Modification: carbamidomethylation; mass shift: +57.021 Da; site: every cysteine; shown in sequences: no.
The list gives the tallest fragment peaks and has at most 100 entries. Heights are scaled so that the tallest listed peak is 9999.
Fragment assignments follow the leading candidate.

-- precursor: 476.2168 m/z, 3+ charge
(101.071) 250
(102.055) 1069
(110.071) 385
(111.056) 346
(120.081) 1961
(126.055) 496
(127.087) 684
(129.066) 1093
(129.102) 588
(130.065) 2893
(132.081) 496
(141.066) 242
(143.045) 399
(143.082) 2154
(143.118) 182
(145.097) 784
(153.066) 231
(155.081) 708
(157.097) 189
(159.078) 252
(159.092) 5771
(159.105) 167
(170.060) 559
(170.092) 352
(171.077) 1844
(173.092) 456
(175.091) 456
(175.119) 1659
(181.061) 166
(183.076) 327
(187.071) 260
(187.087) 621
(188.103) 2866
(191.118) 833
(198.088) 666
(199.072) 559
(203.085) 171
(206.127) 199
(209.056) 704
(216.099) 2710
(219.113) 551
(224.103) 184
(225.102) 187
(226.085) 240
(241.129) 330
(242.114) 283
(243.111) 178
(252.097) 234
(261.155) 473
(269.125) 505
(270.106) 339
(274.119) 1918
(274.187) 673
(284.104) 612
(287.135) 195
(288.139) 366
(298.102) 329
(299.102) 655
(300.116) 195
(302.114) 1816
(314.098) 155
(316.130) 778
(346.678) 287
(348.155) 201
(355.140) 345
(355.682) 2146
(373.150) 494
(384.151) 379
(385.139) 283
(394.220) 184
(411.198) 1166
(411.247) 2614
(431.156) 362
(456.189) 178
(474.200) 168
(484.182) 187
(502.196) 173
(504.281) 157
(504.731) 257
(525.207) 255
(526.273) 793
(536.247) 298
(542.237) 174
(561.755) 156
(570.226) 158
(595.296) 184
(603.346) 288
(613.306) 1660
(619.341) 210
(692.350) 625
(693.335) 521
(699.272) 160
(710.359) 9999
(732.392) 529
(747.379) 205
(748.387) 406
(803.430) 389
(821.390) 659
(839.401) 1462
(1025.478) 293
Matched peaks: 175.119 = y1 +R; 274.187 = y2 +V; 411.247 = y3 +H; 206.127 = y3^2+; 526.273 = y4 +D; 613.306 = y5 +S; 710.359 = y6 +P; 355.682 = y6^2+; 839.401 = y7 +E; 1025.478 = y8 +W; 216.099 = b2 +NT; 287.135 = b3 +A; 394.220 = y3-17; 595.296 = y5-18; 692.350 = y6-18; 693.335 = y6-17; 346.678 = y6-18^2+; 821.390 = y7-18; 411.198 = y7-18^2+; 504.731 = y8-17^2+; 561.755 = y9-18^2+; 198.088 = b2-18; 199.072 = b2-17; 269.125 = b3-18; 270.106 = b3-17; 384.151 = b4-18; 385.139 = b4-17; 570.226 = b5-18; 699.272 = b6-18; 188.103 = a2; 145.097 = int(TA-28); 155.081 = int(TA-18); 159.078 = int(AD-28); 173.092 = int(TA); 187.071 = int(AD); 274.119 = int(DW-28); 302.114 = int(DW); 316.130 = int(WE); 373.150 = int(ADW); 431.156 = int(DWE); 474.200 = int(TADW); 502.196 = int(ADWE); 536.247 = int(PSDHV); 102.055 = E immonium; 110.071 = H immonium; 159.092 = W immonium
Best candidate: NTADWEPSDHVR
Certainty: 0.99
Alternatives: none in contention
Chemical formula: C60H87N19O22
Calculated monoisotopic mass: 1425.6273 Da
Share of listed intensity explained: 65%
Bond coverage: 10 of 11
Taxon: Leishmania tarentolae
Measured neutral mass: 1425.629 Da

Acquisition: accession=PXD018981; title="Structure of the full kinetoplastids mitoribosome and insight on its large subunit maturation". Species in the dataset: Leishmania tarentolae and Trypanosoma cruzi cruzi. The sample was digested using trypsin. Mass spectrometer Q Exactive, fragmentation HCD.